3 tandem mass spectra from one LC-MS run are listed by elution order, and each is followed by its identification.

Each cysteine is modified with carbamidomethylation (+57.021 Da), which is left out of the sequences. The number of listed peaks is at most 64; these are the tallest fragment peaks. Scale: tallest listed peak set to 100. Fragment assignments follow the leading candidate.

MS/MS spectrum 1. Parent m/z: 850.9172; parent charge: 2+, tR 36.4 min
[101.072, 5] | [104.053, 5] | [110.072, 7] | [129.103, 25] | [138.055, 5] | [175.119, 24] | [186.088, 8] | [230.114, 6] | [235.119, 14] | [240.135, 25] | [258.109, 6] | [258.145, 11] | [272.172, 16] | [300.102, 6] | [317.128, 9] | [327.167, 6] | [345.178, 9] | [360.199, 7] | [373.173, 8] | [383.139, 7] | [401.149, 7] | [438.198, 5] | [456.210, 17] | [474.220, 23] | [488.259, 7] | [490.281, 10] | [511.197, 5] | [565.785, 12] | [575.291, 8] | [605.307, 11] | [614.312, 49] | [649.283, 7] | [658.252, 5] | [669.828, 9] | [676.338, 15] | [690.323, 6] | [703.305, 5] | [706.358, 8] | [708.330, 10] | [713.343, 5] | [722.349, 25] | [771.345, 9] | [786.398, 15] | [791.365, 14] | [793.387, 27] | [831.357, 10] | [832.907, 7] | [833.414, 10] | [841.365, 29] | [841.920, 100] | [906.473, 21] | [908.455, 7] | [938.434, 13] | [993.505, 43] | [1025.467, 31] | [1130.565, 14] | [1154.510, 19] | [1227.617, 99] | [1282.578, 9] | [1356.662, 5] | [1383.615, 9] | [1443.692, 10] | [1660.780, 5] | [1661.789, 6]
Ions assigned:
104.05 → imm M
110.07 → imm H
175.12 → y1
235.12 → int PH
240.14 → b2-H2O
258.15 → b2
327.17 → b3-H2O
345.18 → b3
456.21 → b4-H2O
474.22 → b4
490.28 → y4
565.79 → y10^2
605.31 → y11-H2O^2
614.31 → y11^2
669.83 → y12-H2O^2
690.32 → b6-H2O
706.36 → y6
708.33 → b6
713.34 → y13-H2O^2
722.35 → y13^2
786.40 → y14^2
793.39 → y7
841.92 → prec-H2O^2
906.47 → y8
908.46 → b8
993.51 → y9
1130.57 → y10
1227.62 → y11
1356.66 → y12
1443.69 → y13
Likeliest peptide: Q[Deamidated]KSEPHSLSSEALMR - 0.99
Modifications: deamidation on Q1; Bond coverage: 11 of 14; Observed mass: 1699.820 Da; Residues the ladder does not order: S10-E11, A12-M14

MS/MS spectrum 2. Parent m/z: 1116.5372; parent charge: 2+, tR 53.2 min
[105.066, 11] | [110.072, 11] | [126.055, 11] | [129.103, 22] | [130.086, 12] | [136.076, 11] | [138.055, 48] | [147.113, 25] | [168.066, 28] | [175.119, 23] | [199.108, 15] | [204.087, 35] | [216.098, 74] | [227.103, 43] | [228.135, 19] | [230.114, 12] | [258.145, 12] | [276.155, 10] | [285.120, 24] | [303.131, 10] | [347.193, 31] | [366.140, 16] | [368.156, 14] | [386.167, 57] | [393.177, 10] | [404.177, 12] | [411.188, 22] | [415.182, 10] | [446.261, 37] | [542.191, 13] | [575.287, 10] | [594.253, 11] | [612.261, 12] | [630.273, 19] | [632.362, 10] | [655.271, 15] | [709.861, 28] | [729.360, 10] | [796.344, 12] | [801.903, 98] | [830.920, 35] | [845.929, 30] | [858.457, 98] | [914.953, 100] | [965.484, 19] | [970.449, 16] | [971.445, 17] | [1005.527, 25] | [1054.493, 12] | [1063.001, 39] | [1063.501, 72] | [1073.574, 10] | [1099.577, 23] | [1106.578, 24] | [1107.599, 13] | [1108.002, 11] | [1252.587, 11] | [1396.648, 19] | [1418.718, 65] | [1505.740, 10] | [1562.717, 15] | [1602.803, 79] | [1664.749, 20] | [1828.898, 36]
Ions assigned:
129.10 → y1-H2O
130.09 → y1-NH3
147.11 → y1
199.11 → int TP
216.10 → b2
227.10 → int PE
230.11 → int QT
258.15 → y2-H2O
276.16 → y2
285.12 → b3-H2O
303.13 → b3
347.19 → y3
386.17 → b4-H2O
404.18 → b4
411.19 → int PEPS
415.18 → int STPE
446.26 → y4
612.26 → b6-H2O
630.27 → b6
632.36 → y6
709.86 → y13^2
796.34 → b8-H2O
801.90 → y15^2
858.46 → y8
914.95 → y17^2
965.48 → y18^2
1005.53 → y9
1106.58 → y10
1418.72 → y13
1505.74 → y14
1602.80 → y15
1828.90 → y17
Likeliest peptide: SQSTPEPSPSQTFPESVVAEK - 0.99
Modifications: none; Bond coverage: 14 of 20; Observed mass: 2231.060 Da; Residues the ladder does not order: S1-Q2, P5-E6, P9-Q11, P14-E15, S16-V17

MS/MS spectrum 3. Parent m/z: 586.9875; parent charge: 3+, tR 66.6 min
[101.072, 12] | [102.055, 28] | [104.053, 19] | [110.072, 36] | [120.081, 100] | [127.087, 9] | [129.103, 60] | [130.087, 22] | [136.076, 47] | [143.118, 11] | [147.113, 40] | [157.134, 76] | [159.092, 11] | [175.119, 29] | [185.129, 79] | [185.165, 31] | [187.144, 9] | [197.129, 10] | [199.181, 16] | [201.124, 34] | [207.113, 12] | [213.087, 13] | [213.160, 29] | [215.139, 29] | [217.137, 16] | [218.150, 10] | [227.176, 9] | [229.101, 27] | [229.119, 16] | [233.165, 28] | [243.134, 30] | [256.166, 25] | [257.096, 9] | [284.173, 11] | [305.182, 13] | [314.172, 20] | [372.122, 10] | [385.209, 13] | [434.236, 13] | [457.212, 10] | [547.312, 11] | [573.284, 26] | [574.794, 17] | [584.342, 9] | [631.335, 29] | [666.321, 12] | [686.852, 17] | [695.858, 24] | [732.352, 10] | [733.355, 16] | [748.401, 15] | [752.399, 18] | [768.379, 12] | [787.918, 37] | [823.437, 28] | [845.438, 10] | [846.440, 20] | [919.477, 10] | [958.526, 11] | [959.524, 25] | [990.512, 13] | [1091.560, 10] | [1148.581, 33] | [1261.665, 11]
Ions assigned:
102.06 → imm E
129.10 → y1-H2O
130.09 → y1-NH3
147.11 → y1
157.13 → a2
185.13 → b2
201.12 → y2-NH3
218.15 → y2
256.17 → b3
305.18 → y3
314.17 → int ALE
385.21 → int AALE
547.31 → y5
574.79 → y11^2
631.34 → y12^2
686.85 → y13-H2O^2
695.86 → y13^2
752.40 → y14^2
787.92 → y15^2
823.44 → y16^2
919.48 → y8
990.51 → y9
1091.56 → y10
1148.58 → y11
1261.67 → y12
Likeliest peptide: IAALELGTAEKDLESAK - 0.99
Modifications: none; Bond coverage: 13 of 16; Observed mass: 1757.941 Da; Residues the ladder does not order: E10-D12, L13-E14

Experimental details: The sample was prepared from Homo sapiens. Triton X-100/TBS protein extraction, ProteoMiner low-abundance protein enrichment, tryptic digestion, peptide fractionation; LC-MS/MS on Q Exactive HF with PRM verification. Recorded for this sample: material: bladder tissue; method: LC-MS/MS, Q Exactive HF. MS/MS fragmentation: HCD.